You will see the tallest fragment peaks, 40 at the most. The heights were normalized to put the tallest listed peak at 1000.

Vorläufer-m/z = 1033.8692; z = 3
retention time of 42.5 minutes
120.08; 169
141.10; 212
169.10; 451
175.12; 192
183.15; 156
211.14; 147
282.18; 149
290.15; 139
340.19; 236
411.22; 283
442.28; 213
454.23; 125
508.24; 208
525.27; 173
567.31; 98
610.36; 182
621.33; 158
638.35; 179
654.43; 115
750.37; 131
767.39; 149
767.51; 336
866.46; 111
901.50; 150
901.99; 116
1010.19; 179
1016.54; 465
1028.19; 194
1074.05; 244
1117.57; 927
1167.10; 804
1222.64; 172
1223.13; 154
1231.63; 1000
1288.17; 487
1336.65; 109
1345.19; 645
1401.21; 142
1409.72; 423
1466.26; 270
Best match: APLENLEVSDTETQREELYDIVLPAVR
Match probability: 0.99
Modified residues: none; Molecular formula: C135H219N35O48; Mass error: +2.8 ppm; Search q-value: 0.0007; Protein: Vitellogenin-2 (VG2, Q9BPS0); Location: 1231-1257; Observed mass: 3098.586 Da
Fragment matches: a2 (141.10), b2 (169.10), y1 (175.12), int. PL-CO (183.15), int. PL (211.14), b3 (282.18), int. PLE (340.19), b4 (411.22), y4 (442.28), int. PLEN (454.23), b5-NH3 (508.24), b5 (525.27), int. PLENL (567.31), a6 (610.36), b6-NH3 (621.33), b6 (638.35), y6 (654.43), b7-NH3 (750.37), b7 (767.39), y7 (767.51), b8 (866.46), y15^2+ (901.50), y26^3+ (1010.19), y17^2+ (1016.54), prec-NH3^3+ (1028.19), y18^2+ (1074.05), y19^2+ (1117.57), y20^2+ (1167.10), y21-H2O^2+ (1222.64), y21-NH3^2+ (1223.13), y21^2+ (1231.63), y22^2+ (1288.17), y23^2+ (1345.19), y24-NH3^2+ (1401.21), y24^2+ (1409.72), y25^2+ (1466.26)

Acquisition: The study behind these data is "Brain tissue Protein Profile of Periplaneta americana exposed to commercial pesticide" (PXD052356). Sampled organism(s): Periplaneta americana. Recorded for this sample: material: brain tissue; treatment: commercial pesticide (Laxman Rekha). The protease used was trypsin. The fragmentation method was HCD, and the measurements were made on Q Exactive.